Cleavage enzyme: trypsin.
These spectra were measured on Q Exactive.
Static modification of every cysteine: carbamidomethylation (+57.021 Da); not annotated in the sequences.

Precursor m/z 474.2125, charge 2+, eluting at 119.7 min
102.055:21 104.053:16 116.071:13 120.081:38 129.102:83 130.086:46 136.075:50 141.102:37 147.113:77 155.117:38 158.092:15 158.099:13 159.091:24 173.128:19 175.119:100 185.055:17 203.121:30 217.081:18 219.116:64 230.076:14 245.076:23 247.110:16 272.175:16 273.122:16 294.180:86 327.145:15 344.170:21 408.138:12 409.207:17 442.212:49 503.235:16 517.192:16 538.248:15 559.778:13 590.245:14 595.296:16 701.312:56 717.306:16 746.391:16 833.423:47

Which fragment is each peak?
imm(E) at 102.055 | imm(M) at 104.053 | imm(F) at 120.081 | y1-H2O at 129.102 | y1-NH3 at 130.086 | imm(Y) at 136.075 | y1 at 147.113 | a2 at 219.116 | b2 at 247.110 | y2 at 294.180 | int(YED) at 408.138 | y3 at 409.207 | prec-CH4SO 2+ at 442.212 | y4 at 538.248 | b5-CH4SO at 590.245 | y5 at 701.312

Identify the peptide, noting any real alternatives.
* M[Oxidation]VYEDFK (confidence 99%)

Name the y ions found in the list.
y1, y2, y3, y4 and y5.

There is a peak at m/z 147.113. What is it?
The m/z 147.113 peak is y1, meaning the last residue (K), charge 1+.